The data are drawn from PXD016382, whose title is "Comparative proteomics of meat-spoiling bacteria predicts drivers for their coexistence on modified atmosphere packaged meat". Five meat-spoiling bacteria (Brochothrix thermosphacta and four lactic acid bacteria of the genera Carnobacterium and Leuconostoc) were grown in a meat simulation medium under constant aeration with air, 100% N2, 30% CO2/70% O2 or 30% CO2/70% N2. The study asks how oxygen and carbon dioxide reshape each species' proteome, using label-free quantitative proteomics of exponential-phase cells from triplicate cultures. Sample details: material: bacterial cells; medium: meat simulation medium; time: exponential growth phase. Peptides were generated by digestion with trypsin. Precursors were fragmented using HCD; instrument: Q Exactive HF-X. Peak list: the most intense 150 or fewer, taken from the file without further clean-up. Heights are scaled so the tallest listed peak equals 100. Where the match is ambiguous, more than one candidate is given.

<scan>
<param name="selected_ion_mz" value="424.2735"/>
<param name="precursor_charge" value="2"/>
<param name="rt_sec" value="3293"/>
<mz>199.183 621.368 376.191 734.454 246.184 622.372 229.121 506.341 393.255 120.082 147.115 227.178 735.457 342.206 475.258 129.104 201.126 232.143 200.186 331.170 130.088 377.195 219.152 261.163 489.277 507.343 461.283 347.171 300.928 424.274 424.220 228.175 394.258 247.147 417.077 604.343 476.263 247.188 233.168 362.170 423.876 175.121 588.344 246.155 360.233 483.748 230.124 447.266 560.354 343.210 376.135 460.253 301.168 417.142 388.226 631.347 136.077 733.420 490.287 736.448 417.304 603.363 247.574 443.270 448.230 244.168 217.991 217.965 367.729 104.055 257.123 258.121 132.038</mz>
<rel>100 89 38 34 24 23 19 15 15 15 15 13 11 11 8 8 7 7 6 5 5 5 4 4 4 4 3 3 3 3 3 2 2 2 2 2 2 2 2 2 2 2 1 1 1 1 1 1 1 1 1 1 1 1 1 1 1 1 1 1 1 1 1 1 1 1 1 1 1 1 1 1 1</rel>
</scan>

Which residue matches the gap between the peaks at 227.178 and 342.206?
With a residue mass of 115.027, aspartate (D) matches the gap of 115.028.

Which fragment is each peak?
147.115: y1 +K, 246.184: y2 +V, 393.255: y3 +F, 506.341: y4 +L, 621.368: y5 +D, 734.454: y6 +I, 367.729: y6^2, 227.178: b2 +LI, 342.206: b3 +D, 129.104: y1-H2O, 130.088: y1-NH3, 228.175: y2-H2O, 603.363: y5-H2O, 604.343: y5-NH3, 199.183: a2, 424.274: prec^2, 201.126: internal ID-CO, 219.152: internal FV-CO, 229.121: internal ID, 233.168: internal LF-CO, 247.147: internal FV, 261.163: internal LF, 360.233: internal LFV, 376.191: internal DLF, 475.258: internal DLFV, 489.277: internal IDLF, 120.082: immonium F, 200.186: a2 M+1, 230.124: internal ID M+1, 247.188: y2 M+1, 343.210: b3 M+1, 377.195: internal DLF M+1, 394.258: y3 M+1, 476.263: internal DLFV M+1, 507.343: y4 M+1, 622.372: y5 M+1, 735.457: y6 M+1

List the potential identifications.
LIDLFVK
Match probability: 0.99